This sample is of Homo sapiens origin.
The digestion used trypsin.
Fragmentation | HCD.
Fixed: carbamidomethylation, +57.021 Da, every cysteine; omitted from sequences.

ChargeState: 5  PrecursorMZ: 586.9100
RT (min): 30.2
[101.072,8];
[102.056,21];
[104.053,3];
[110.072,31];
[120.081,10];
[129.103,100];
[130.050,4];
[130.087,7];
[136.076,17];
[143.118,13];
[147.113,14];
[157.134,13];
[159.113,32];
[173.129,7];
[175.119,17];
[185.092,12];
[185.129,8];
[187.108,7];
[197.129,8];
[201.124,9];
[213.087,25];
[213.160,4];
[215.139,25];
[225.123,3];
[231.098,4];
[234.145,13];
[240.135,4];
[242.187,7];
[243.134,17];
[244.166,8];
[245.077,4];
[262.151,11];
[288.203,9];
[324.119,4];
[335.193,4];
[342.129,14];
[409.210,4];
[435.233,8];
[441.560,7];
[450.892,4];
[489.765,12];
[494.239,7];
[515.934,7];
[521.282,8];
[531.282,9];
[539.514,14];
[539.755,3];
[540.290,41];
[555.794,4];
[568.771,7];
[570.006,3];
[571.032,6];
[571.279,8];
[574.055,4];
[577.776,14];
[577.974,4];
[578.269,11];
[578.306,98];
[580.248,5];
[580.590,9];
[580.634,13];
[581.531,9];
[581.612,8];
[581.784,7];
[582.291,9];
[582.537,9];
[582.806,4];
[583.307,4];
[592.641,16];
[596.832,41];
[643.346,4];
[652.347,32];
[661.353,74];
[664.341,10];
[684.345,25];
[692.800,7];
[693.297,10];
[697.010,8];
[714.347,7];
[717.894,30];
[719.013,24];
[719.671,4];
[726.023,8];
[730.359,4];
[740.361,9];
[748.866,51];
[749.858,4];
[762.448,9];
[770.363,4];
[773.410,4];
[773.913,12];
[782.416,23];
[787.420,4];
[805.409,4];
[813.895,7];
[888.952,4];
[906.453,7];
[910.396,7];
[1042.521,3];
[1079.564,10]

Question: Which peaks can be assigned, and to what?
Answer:
Imm-E: 102.056
y(1)-H2O: 129.103
y(1)-NH3: 130.087
y(1): 147.113
int. AI-CO: 157.134
int. PD-CO: 185.092
int. AI: 185.129
int. IT-H2O: 197.129
int. PD: 213.087
int. IT: 215.139
int. IE-H2O: 225.123
y(2): 234.145
b(2): 242.187
int. IE: 243.134
int. ED: 245.077
int. PDE-H2O: 324.119
y(3): 335.193
int. PDE: 342.129
y(9)^2+: 489.765
b(10)^2+: 521.282
y(10)-H2O^2+: 531.282
y(10)^2+: 540.290
b(11)^2+: 578.306
prec-H2O^5+: 583.307
y(16)^3+: 592.641
y(11)^2+: 596.832
y(12)-H2O^2+: 652.347
y(12)^2+: 661.353
b(13)^2+: 684.345
y(13)^2+: 717.894
b(14)^2+: 748.866
y(7): 762.448
y(14)-H2O^2+: 773.410
y(14)^2+: 782.416
b(15)^2+: 805.409
y(10): 1079.564

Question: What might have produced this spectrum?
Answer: LKKAIEDEGGNPDEIEITSEGNKKTSK
Confidence in the match: 0.90
Not ruled out: -

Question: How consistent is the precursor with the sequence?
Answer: Theoretical m/z = 586.9049, thus error = +8.7 ppm.

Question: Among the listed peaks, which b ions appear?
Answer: b2, b10, b11, b13, b14 and b15.